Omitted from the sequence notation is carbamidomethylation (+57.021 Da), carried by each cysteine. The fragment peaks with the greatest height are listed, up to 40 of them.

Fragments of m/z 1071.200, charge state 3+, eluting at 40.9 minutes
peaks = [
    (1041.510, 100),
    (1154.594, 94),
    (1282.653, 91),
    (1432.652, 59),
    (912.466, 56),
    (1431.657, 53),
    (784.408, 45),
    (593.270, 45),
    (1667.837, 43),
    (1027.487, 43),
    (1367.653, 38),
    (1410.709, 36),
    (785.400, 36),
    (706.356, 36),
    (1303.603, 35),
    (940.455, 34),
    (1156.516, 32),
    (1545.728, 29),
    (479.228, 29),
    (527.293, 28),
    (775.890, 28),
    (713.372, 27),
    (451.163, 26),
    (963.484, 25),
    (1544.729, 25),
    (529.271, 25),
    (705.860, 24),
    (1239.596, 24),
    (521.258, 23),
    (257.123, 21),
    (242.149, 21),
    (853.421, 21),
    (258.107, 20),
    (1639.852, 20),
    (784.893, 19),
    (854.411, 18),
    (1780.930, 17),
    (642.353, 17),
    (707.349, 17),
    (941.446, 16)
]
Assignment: RLEQWAQELQQTGVLGAFESSFLNM[Oxidation]QGK
Estimated confidence: 99%
Chemical formula: C141H219N39O45S
Monoisotopic mass: 3210.5768 Da
Share of listed intensity explained: 90%
Bond coverage: 18 of 27
Source protein: Laminin subunit beta-2 (Lamb2, Q61292)
Residues: 1211-1238
Order taken from the database: R1-Q4, T12-G13, G16-A17, F18-E19, M25-K28
Explained peaks: {"479.23": "y4", "593.27": "y5 +N", "706.36": "y6 +L", "853.42": "y7 +F", "940.46": "y8 +S", "1027.49": "y9 +S", "1303.60": "y11 +FE", "1431.66": "y13 +GA", "1544.73": "y14 +L", "527.29": "b4", "713.37": "b5 +W", "784.41": "b6 +A", "912.47": "b7 +Q", "1041.51": "b8 +E", "521.26": "b8++", "1154.59": "b9 +L", "1282.65": "b10 +Q", "1410.71": "b11 +Q", "705.86": "b11++", "784.89": "b13++ +TG", "1667.84": "b14 +V", "1780.93": "b15 +L", "529.27": "y5-CH4SO", "642.35": "y6-CH4SO", "963.48": "y9-CH4SO", "1239.60": "y11-CH4SO", "1367.65": "y13-CH4SO", "775.89": "b13-H2O++", "1639.85": "a14", "242.15": "internal LQ", "257.12": "internal QQ", "258.11": "internal EQ", "1432.65": "y13 isotope", "1545.73": "y14 isotope"}

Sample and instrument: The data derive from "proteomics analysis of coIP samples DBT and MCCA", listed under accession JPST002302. Sample source (organism): Mus musculus. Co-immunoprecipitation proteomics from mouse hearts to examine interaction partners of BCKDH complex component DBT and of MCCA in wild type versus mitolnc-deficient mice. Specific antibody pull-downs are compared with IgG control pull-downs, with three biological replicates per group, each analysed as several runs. Experimental condition: genotype: wild type; treatment: anti-MCCA antibody pull-down. The digestion used trypsin. Instrument = Q Exactive; fragmentation = HCD.